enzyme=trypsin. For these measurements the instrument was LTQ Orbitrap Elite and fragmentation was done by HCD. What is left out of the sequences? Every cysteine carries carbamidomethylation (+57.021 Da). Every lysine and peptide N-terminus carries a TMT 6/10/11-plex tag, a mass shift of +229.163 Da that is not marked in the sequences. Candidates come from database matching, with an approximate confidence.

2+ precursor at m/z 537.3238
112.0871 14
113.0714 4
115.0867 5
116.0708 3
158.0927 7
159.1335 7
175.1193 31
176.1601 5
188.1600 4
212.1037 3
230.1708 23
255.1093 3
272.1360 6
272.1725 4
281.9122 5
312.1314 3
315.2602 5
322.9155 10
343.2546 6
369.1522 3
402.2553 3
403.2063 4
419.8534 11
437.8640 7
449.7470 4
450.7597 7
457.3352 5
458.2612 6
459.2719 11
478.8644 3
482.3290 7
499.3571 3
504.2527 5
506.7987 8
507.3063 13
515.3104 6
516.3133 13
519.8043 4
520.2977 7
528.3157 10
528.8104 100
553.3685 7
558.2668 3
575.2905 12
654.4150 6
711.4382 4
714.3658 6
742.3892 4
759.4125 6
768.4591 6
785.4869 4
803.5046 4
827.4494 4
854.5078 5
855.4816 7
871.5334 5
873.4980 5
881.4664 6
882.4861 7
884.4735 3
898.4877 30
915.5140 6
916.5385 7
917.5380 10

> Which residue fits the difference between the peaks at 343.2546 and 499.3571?
The match is arginine (R): gap 156.1025, residue mass 156.1011.

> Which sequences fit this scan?
LRATGGNR, probability 99%

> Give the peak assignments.
y1 175.1193; y4 403.2063; y5 504.2527; y6 575.2905; b1 343.2546; b2 499.3571; b6 785.4869; y1-NH3 158.0927; y2-NH3 272.1360; y6-NH3 558.2668; y7-NH3 714.3658; b2-NH3 482.3290; b3-NH3 553.3685; b4-NH3 654.4150; b5-NH3 711.4382; b6-NH3 768.4591; a1 315.2602; prec-H2O++ 528.3157; prec-NH3++ 528.8104; imm(R-NH3) 112.0871; tag ion 230.1708